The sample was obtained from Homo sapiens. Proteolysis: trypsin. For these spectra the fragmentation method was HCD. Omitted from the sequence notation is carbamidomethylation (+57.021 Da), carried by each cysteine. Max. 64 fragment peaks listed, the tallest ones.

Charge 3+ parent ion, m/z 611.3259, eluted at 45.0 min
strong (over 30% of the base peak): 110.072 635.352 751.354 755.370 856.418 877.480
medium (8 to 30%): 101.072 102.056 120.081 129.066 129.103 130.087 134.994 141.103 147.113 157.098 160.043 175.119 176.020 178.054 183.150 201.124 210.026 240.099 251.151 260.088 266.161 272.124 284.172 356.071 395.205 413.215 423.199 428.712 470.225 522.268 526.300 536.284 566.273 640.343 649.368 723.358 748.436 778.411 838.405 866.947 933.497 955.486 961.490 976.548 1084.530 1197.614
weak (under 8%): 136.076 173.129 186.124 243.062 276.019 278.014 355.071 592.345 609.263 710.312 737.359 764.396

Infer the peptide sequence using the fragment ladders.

The 3+ precursor at m/z 611.3259 corresponds to a neutral mass of 1830.956 Da.

y series, reading in from the C-terminus, initial value water plus a proton (19.018):
y1 147.113: +128.095 = K
y2 284.172: +137.059 = H
y3 413.215: +129.043 = E
y4 526.300: +113.085 = L/I
y5 640.343: +114.043 = N
y6 755.370: +115.027 = possibly D
y7 856.418: +101.048 = T
y8 955.486: +99.068 = V
y9 1084.530: +129.044 = E
y10 1197.614: +113.084 = L/I
Delta (MH+ - last y): 634.35 = a gap, left open

b ions in order from the N-terminus, measured from a proton (1.007):
b? 157.098: +156.091 = a mass that would fit R, or G + V
b? 272.124: +115.026 = D
b? 522.268: +250.144 = a mass that would fit H + L/I
b? 635.352: +113.084 = L/I
b? 748.436: +113.084 = L/I
b? 877.480: +129.044 = E
b? 976.548: +99.068 = V

Sequence with mass gaps: [156.091 Da]D[250.144 Da]LLEVT[115.027 Da]NLEHK. I and L are not distinguished.

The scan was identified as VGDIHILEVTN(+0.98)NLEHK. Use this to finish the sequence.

VG accounts for the 156.091 gap (calc. 156.090).
IH accounts for the 250.144 gap (calc. 250.143).
N(+0.98) accounts for the 115.027 gap (calc. 115.027).
Whole peptide: calculated 1830.948 Da, measured 1830.956.

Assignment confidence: very likely, 90%
Alternative assignments: VGDIHILEVTNN(+0.98)LEHK (long shot, 10%)
Annotated peaks (top candidate):
mz,ion
877.48,b8
856.42,y7
755.37,y6
110.07,H immonium
635.35,b6
976.55,b9
284.17,y2
640.34,y5
522.27,b5
129.10,a2
748.44,b7
102.06,E immonium
1197.61,y10
423.20,int(GDIH)
955.49,y8
201.12,int(VT)
147.11,y1
251.15,int(IH)
1084.53,y9
526.30,y4
272.12,b3
395.21,y3-H2O
838.41,y7-H2O
130.09,y1-NH3
266.16,y2-H2O
413.22,y3
157.10,b2
428.71,y7 2+
866.95,y15 2+
173.13,int(VT-CO)
737.36,y6-H2O